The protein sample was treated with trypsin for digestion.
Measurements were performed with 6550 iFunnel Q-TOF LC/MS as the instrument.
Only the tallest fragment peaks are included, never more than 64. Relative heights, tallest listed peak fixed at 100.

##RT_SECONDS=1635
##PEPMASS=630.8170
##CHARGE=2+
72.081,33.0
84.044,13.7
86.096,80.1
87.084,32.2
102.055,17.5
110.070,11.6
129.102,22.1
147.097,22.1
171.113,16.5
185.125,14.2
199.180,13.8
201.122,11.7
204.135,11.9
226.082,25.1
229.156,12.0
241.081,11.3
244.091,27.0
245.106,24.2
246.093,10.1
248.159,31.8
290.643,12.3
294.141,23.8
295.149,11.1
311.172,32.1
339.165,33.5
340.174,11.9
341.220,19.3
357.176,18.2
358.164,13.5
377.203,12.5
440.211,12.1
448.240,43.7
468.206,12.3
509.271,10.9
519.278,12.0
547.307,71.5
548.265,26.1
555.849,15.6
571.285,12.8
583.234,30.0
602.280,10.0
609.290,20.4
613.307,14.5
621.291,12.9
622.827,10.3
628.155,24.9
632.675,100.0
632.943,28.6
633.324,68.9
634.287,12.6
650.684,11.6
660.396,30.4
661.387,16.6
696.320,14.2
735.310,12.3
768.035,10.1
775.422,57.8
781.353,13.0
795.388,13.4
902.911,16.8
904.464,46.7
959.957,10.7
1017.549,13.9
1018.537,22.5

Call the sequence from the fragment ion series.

For the precursor at m/z 630.8170 in charge state 2+, the neutral mass is 1259.619 Da.

y ladder, starting at 19.018 for water plus a proton, read from the C-terminus:
y2 248.159: +229.141 = a gap that could be K + T
y3 377.203: +129.044 = E
y4 448.240: +71.037 = A
y5 547.307: +99.067 = V
y6 660.396: +113.089 = L/I
y7 775.422: +115.026 = D
y8 904.464: +129.042 = E
y9 1017.549: +113.085 = L/I
Subtract the last y ion from the whole peptide (MH+): 243.08 = a gap that could be D + Q, or E + N

b ions read from the N-terminal end; the starting point is a proton (1.007):
b2 244.091: +243.084 = a gap that could be D + Q, or E + N, or G + W
b3 357.176: +113.085 = L/I

Reading, N- to C-terminus: <gap 243.084>LEDLVAE<gap 229.141> (unresolved stretches are given as masses). Any L could be I.

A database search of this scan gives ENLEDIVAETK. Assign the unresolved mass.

EN weighs 243.086, for the gap of 243.084.
TK weighs 229.143, for the gap of 229.141.
Calculated mass 1259.625 Da; observed 1259.619 Da.

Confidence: high
What each peak is:
L/I immonium: 86.096
y5: 547.307
y7: 775.422
y8: 904.464
y4: 448.240
b3-H2O: 339.165
V immonium: 72.081
y2: 248.159
y6: 660.396
b5-H2O: 583.234
b2: 244.091
b2-H2O: 226.082
y1-H2O: 129.102
b3: 357.176
a1: 102.055
int VA: 171.113
b6-H2O: 696.320
y9: 1017.549
E-H2O immonium: 84.044
b7-H2O: 795.388
y3: 377.203
b4-H2O: 468.206
y9++: 509.271